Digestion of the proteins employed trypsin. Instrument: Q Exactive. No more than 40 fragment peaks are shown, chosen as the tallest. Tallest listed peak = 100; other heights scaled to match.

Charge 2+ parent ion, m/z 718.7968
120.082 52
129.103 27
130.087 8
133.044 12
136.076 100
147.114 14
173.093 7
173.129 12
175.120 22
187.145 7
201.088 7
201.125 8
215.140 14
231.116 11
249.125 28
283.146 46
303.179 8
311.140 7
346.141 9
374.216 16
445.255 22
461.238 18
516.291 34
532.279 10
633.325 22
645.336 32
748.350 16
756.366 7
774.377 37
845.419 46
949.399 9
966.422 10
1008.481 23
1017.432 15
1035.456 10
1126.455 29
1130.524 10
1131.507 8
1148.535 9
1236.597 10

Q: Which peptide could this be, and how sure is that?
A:
1) FYC[+57.0215]W[+31.9898]DTAGQEK, probability 90%

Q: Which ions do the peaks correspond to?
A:
- F immonium, 120.082
- y(1)-H2O, 129.103
- y(1)-NH3, 130.087
- C(cam) immonium, 133.044
- Y immonium, 136.076
- y(1), 147.114
- TA internal, 173.093
- a(2), 283.146
- b(2), 311.140
- y(4), 461.238
- y(5), 532.279
- y(6), 633.325
- y(7), 748.350
- y(8)-NH3, 949.399
- y(8), 966.422
- y(9), 1126.455

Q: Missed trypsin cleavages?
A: No missed cleavages.

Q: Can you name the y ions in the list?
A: y1, y4, y5, y6, y7, y8 and y9.

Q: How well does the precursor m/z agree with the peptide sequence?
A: Using the theoretical m/z of 718.7930, one obtains an error of +5.3 ppm.

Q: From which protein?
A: GTP-binding nuclear protein Ran-1 (RAN1, P41916), residues 64 to 74; number of other genes with the same peptide: 5.